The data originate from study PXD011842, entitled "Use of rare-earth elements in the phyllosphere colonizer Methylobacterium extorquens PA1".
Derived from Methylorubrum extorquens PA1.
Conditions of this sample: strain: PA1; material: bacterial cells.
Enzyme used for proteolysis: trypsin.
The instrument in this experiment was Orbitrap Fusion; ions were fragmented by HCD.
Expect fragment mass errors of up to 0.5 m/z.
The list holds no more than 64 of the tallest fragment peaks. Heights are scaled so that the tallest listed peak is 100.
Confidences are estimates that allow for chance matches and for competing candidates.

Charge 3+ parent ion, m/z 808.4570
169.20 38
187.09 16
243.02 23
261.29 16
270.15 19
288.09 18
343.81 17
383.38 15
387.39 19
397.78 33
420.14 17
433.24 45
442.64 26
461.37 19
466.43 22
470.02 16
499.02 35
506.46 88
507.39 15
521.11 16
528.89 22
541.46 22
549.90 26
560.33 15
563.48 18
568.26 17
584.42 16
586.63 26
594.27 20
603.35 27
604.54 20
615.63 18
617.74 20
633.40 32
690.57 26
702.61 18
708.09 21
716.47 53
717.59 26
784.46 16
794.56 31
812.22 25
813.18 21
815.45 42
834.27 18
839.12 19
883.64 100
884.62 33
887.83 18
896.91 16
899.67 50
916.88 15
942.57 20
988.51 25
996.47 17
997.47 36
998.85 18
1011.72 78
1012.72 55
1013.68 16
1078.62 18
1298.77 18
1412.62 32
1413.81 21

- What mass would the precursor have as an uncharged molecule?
  Evaluating 3 × (m/z − 1.00728) gives 2422.349 Da.

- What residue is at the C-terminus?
  That is arginine (R).

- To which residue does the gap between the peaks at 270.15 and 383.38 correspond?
  The spacing comes out at 113.23. That corresponds to leucine or isoleucine (L/I), residue mass 113.08.

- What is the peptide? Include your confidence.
  RLIAGAETAIETGEPVVLTDVIR (99%)

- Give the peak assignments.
  270.15 is b2, 288.09 is y2, 383.38 is b3, 387.39 is y3, 442.64 is b9^2, 499.02 is b10^2, 506.46 is y9^2, 563.48 is b11^2, 603.35 is y5, 633.40 is b13-18^2, 716.47 is y6, 717.59 is y6 isotope, 784.46 is a8, 815.45 is y7, 883.64 is b9, 884.62 is b9 isotope, 996.47 is b10, 1011.72 is y9, 1012.72 is y9 isotope, 1298.77 is y12, 1412.62 is b14, 1413.81 is b14 isotope

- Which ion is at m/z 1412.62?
  m/z 1412.62 corresponds to b14, i.e. the first 14 residues (RLIAGAETAIETGE), charge 1+.